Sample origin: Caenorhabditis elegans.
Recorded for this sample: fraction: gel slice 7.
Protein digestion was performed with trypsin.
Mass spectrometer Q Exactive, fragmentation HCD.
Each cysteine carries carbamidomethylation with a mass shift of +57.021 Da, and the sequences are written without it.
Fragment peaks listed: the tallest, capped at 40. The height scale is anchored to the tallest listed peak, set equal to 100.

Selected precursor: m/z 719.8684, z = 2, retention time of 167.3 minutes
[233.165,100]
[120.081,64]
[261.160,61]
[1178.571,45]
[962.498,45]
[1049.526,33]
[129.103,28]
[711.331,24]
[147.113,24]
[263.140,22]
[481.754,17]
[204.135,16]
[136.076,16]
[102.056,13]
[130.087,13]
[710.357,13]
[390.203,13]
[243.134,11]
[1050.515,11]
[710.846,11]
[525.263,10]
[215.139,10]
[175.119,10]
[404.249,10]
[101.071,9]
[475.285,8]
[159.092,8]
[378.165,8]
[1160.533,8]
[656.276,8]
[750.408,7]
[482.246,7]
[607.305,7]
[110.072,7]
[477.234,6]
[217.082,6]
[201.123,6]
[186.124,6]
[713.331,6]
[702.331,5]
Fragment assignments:
147.113: y1
204.135: y2
404.249: y4
475.285: y5
750.408: y7
962.498: y9
481.754: y9++
1049.526: y10
525.263: y10++
1178.571: y11
261.160: b2
390.203: b3
477.234: b4
129.103: y1-H2O
130.087: y1-NH3
186.124: y2-H2O
233.165: a2
710.846: precursor-H2O++
201.123: internal-SI
215.139: internal-LE-CO
217.082: internal-ES
243.134: internal-LE
101.071: immonium Q
102.056: immonium E
120.081: immonium F
Top hit: FLESPDFQASIGK - firm
Formula: C66H99N15O21
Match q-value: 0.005
From protein: Serine/threonine-protein phosphatase 2A regulatory subunit pptr-1 (pptr-1, O18178)
Protein positions: 186-198
Order not fixed by the main ion series: F1-L2, P5-D6, F7-Q8, S10-I11